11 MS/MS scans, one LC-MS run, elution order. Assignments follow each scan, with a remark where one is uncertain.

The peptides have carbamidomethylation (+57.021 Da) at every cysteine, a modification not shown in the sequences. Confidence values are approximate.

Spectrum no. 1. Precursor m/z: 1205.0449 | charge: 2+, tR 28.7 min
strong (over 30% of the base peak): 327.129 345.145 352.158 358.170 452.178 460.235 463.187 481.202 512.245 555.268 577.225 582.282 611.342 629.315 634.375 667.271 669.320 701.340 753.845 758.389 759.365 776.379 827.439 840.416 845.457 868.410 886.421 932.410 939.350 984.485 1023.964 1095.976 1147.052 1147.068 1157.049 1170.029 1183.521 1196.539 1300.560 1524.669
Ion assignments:
y7	845.457
b7	701.340
b9 +GQ	886.421
y7-H2O	827.439
y10-NH3	1183.521
y17-NH3(2+)	932.410
b5-NH3	512.245
b6-H2O	582.282
b9-H2O	868.410
parent-NH3(2+)	1196.539
int(PDN)	327.129
int(DNK)	358.170
Sequence: ALQESATGQPEPTSS[Phospho]PDNKPFK (confidence 0.50); else something unlisted (confidence 0.50)

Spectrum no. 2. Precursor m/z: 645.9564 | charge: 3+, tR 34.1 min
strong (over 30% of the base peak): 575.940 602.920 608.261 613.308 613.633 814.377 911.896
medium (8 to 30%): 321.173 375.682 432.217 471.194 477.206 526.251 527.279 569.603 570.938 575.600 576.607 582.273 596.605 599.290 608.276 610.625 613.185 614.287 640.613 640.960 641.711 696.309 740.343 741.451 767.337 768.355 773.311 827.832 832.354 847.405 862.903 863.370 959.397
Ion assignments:
y6	773.311
y7 +W	959.397
y13(2+)	827.832
y14(2+) +A	863.370
y15(2+) +P	911.896
y15(3+)	608.261
b8(2+)	432.217
b10(2+) +NW	582.273
y7-H2O(2+)	471.194
y14-H3PO4(2+)	814.377
y15-H3PO4(2+)	862.903
parent-H3PO4(3+)	613.308
Sequence: IPASQHTQNWS[Phospho]ATWTK (confidence 0.45); else IPASQHTQNWSAT[Phospho]WTK (confidence 0.30); else IPASQHTQNWSATWT[Phospho]K (confidence 0.15)
The fragments leave the site open.

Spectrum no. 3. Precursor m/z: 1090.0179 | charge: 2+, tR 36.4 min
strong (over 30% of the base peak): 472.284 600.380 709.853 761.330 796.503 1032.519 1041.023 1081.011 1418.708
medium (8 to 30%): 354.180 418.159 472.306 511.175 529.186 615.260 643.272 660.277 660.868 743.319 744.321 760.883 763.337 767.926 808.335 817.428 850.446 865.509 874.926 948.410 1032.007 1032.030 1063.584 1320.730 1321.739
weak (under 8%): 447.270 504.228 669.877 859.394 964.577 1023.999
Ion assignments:
y4	472.284
y5 +K	600.380
y7 +PV	796.503
y13	1418.708
y13(2+)	709.853
b6	660.277
b7 +T	761.330
y8-H3PO4	865.509
y9-H3PO4	964.577
y13-H3PO4	1320.730
y13-H3PO4(2+)	660.868
y15-H3PO4(2+)	767.926
b5-H2O	529.186
b7-H2O	743.319
parent-H3PO4(2+)	1041.023
parent-H2O(2+)	1081.011
y13-H3PO4 isotope	1321.739
Sequence: EQSSDLTPSGDVS[Phospho]PVKPLSR (confidence 0.90)
Intensity explained: 64%; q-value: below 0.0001

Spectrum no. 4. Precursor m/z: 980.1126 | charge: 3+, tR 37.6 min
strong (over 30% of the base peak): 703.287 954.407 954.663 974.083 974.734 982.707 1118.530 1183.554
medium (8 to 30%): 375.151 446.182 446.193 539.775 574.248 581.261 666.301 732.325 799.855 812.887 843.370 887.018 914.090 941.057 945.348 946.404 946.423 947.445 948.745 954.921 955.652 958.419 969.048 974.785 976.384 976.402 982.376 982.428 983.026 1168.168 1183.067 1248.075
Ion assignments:
y9(2+)	539.775
y13(2+)	799.855
y14(2+) +S	843.370
y20(2+)	1118.530
y21(2+) +E	1183.067
b4	375.151
b5 +A	446.193
b6 +Q	574.248
b7 +E	703.287
b10 +PAS	958.419
parent-H3PO4(3+)	947.445
Sequence: TSADAQEPASPVVSPQQS[Phospho]PPTSPHTWR (confidence 0.70); else TSADAQEPASPVVSPQQSPPTS[Phospho]PHTWR (confidence 0.15); else something unlisted (confidence 0.15)
The fragments leave the site open.

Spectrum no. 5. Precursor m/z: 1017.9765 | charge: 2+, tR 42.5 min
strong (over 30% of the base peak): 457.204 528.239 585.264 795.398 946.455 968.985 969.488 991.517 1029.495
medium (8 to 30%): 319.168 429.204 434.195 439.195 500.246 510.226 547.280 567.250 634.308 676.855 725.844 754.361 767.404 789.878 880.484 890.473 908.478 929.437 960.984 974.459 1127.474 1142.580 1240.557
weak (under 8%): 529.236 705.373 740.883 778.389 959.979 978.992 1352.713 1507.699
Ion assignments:
y3 +GSR	319.168
y4 +D	434.195
y5 +L	547.280
y6 +S	634.308
y9 +PSQ	946.455
y10 +T[Phospho]	1127.474
y11 +L	1240.557
y13(2+) +PL	725.844
y14 +G	1507.699
y14(2+)	754.361
y15(2+) +A	789.878
y20(2+)	974.459
b6	457.204
b7 +A	528.239
b8 +G	585.264
b10 +PL	795.398
b11 +L	908.478
y9-NH3	929.437
y10-H3PO4	1029.495
y11-H3PO4	1142.580
y13-H3PO4	1352.713
y13-H3PO4(2+)	676.855
y14-H3PO4(2+)	705.373
y15-H3PO4(2+)	740.883
b6-H2O	439.195
b7-H2O	510.226
b8-H2O	567.250
b11-H2O	890.473
b12-H3PO4	991.517
a6	429.204
a7	500.246
a10	767.404
a11	880.484
parent-H3PO4(2+)	968.985
parent-H3PO4(2+) isotope	969.488
Sequence: SPSGGAAGPLLT[Phospho]PSQSLDGSR (confidence 0.99)
Intensity explained: 96%; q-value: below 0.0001

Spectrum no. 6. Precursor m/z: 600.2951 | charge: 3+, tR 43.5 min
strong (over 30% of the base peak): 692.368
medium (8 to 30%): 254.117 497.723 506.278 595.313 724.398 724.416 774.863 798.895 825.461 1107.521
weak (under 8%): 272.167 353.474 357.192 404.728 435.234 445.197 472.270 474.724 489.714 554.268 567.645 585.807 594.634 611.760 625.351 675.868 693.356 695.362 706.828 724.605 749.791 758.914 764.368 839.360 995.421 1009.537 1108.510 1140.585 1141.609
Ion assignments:
y2 +PR	272.167
y5 +PEP	595.313
y6 +P	692.368
y12(2+)	675.868
y13(2+) +P	724.398
b9(2+)	497.723
b10 +I	1107.521
b10(2+)	554.268
b14(2+)	764.368
y14-H3PO4(2+)	758.914
y14-H2O(2+)	798.895
b3-H3PO4	254.117
b8-H2O	839.360
b10-H3PO4	1009.537
b13-H2O(2+)	706.828
parent-H3PO4(3+)	567.645
parent-NH3(3+)	594.634
Sequence: SPS[Phospho]PPLPTHIPPEPPR (confidence 0.75); else S[Phospho]PSPPLPTHIPPEPPR (confidence 0.10)
The fragments leave the site open.

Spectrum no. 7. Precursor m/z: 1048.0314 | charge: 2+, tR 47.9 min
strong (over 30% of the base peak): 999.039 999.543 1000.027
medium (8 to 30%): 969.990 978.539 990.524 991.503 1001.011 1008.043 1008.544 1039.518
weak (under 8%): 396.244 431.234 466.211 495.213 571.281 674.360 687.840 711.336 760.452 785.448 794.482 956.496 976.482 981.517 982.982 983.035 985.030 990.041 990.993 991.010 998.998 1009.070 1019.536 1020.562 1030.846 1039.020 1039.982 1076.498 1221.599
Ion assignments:
y11	1019.536
y20(2+)	991.503
b8	794.482
b10 +S[Phospho]D	1076.498
y20-NH3(2+)	982.982
b10-H3PO4	978.539
parent-H3PO4(2+)	999.039
parent-H2O(2+)	1039.020
parent-NH3(2+)	1039.518
parent-H3PO4(2+) isotope	999.543
Sequence: LRGSGPLLS[Phospho]DSGSLLATGSAR (confidence 0.35); else LRGS[Phospho]GPLLSDSGSLLATGSAR (confidence 0.25); else something unlisted (confidence 0.40)
The fragments leave the site open.

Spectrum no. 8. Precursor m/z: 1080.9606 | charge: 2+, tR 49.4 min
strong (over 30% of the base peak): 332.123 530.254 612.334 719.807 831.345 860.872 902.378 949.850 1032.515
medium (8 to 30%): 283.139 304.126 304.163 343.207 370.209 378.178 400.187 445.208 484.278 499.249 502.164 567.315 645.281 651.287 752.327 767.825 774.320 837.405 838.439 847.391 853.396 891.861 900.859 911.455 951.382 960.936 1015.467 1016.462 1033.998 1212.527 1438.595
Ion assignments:
y2 +ER	304.163
y4 +PE	530.254
y5 +D	645.281
y6 +E	774.320
y7 +G	831.345
y8 +A	902.378
y9 +L	1015.467
b4	370.209
b5 +E	499.249
b6 +L	612.334
y16-H2O(2+)	951.382
y17-H3PO4(2+)	960.936
y9 isotope	1016.462
Sequence: AAVQELS[Phospho]S[Phospho]SILAGEDPEER (confidence 0.35); else AAVQELS[Phospho]SS[Phospho]ILAGEDPEER (confidence 0.30); else AAVQELSS[Phospho]S[Phospho]ILAGEDPEER (confidence 0.30)
The fragments leave the site open.

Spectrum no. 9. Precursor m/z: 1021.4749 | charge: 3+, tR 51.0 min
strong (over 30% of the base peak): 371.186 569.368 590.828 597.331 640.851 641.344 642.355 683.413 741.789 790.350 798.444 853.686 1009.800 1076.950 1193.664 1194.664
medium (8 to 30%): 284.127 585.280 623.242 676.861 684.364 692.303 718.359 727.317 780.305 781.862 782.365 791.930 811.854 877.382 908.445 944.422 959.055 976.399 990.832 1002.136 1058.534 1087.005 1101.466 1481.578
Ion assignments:
y5	569.368
y6 +N	683.413
y7 +D	798.444
y11	1193.664
y11(2+)	597.331
y12(2+) +S	640.851
y13(2+) +S	684.364
b9	944.422
b14	1481.578
b8-NH3	790.350
b14-H3PO4(2+)	692.303
y11 isotope	1194.664
Sequence: [Gln->pyro-Glu]-QPPGTQQSHSS[Phospho]PGEITSSPQGLDNPALLR (confidence 0.55); else [Gln->pyro-Glu]-QPPGTQQSHS[Phospho]SPGEITSSPQGLDNPALLR (confidence 0.20); else something unlisted (confidence 0.25)
The fragments leave the site open.

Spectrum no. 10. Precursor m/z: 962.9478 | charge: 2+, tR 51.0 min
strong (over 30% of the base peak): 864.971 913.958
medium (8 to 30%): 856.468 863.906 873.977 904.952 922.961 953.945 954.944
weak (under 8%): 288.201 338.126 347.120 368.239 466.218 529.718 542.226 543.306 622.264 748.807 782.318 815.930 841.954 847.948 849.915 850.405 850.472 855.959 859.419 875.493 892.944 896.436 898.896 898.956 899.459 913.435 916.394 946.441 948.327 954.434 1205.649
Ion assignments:
y2 +LR	288.201
y10	1205.649
y14(2+)	898.896
b3 +KRT[Phospho]	466.218
y14-H3PO4(2+)	849.915
b3-H3PO4	368.239
b5-H3PO4	622.264
parent-H3PO4(2+)	913.958
parent-H2O(2+)	953.945
parent-NH3(2+)	954.434
Sequence: KRT[Phospho]SS[Phospho]EDNLYLAVLR (confidence 0.50); else KRT[Phospho]S[Phospho]SEDNLYLAVLR (confidence 0.25); else KRTS[Phospho]S[Phospho]EDNLYLAVLR (confidence 0.15); else something unlisted (confidence 0.10)
The fragments leave the site open.

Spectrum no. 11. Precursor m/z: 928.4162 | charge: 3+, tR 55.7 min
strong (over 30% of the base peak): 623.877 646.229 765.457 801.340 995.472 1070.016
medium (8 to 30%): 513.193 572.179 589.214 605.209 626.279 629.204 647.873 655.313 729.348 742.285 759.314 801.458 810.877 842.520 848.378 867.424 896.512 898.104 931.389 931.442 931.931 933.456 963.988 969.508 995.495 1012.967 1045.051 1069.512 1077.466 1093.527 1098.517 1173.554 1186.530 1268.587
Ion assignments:
y5	589.214
y6 +G	646.229
y7 +L	759.314
b9	1077.466
b16(2+)	931.442
b17(2+) +Y	1012.967
b18(2+) +L	1069.512
b22(2+)	1268.587
y5-NH3	572.179
y6-NH3	629.204
y7-NH3	742.285
b17-H3PO4(2+)	963.988
b18(2+) isotope	1070.016
Sequence: T[Phospho]PSLLEQEVKPSTELEYLGPDEND (confidence 0.60); else TPS[Phospho]LLEQEVKPSTELEYLGPDEND (confidence 0.15); else TPSLLEQEVKPS[Phospho]TELEYLGPDEND (confidence 0.05); else TPSLLEQEVKPST[Phospho]ELEYLGPDEND (confidence 0.05)
The fragments leave the site open.

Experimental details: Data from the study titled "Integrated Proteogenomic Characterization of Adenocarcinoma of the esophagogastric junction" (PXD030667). The sample is from Homo sapiens. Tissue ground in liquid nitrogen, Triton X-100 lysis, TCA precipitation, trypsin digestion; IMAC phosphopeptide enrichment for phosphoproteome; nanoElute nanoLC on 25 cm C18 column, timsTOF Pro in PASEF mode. The digestion used trypsin.